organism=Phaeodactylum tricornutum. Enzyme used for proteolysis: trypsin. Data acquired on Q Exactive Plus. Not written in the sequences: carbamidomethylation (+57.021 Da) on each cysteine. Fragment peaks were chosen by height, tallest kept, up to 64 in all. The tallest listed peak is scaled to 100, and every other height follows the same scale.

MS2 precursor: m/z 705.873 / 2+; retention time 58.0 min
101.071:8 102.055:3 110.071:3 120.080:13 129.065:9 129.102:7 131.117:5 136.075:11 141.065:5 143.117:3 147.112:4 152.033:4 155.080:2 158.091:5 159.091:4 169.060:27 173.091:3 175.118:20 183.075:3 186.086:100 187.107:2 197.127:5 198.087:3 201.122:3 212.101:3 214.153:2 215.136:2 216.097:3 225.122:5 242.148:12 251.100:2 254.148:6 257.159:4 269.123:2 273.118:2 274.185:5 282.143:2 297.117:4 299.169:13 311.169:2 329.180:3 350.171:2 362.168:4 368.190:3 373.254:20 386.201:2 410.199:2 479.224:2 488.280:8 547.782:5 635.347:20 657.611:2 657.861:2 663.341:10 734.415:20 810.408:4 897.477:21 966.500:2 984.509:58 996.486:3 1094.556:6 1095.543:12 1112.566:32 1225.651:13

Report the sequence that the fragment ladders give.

Precursor at m/z 705.873 and 2+, hence neutral mass 1409.731 Da.

With water plus a proton (19.018) as the starting point, the y ladder from the C-terminus reads:
y1 175.118: +156.100 = R
y2 274.185: +99.067 = V
y3 373.254: +99.069 = V
y4 488.280: +115.026 = D
y5 635.347: +147.067 = F
y6 734.415: +99.068 = V
y7 897.477: +163.062 = Y
y8 984.509: +87.032 = S
y9 1112.566: +128.057 = Q
y10 1225.651: +113.085 = L/I
The gap from the last y ion to the whole peptide (MH+) is 185.09, which corresponds to possibly A + N, or G + Q

For the b series, read from the N-terminus and start from a proton (1.007):
b2 186.086: +185.079 = possibly A + N, or G + Q
b3 299.169: +113.083 = L/I

These singly charged ions give only part of the sequence: [gap 185.079]LQSYVFDVVR. L = Leu or Ile.

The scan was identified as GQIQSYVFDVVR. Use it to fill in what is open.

185.079 = GQ (calculated 185.080)
Its calculated mass is 1409.730 Da, and the precursor gives 1409.731.

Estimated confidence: 99%
Peaks accounted for: b2 (186.086), y8 (984.509), y9 (1112.566), b2-NH3 (169.060), y7 (897.477), y6 (734.415), y5 (635.347), y3 (373.254), y1 (175.118), y10 (1225.651), immonium F (120.080), b3 (299.169), y9-NH3 (1095.543), int(QI) (242.148), immonium Y (136.075), y4 (488.280), immonium Q (101.071), y9-H2O (1094.556), y2 (274.185), y9-H2O++ (547.782), a2 (158.091), y2-NH3 (257.159), int(VFD) (362.168), int(IQS) (329.180), int(QS) (216.097), int(QS-H2O) (198.087), int(SY) (251.100), y8-H2O (966.500), b4-NH3 (410.199), int(IQS-H2O) (311.169), int(SYV) (350.171), b3-NH3 (282.143), int(QI-CO) (214.153)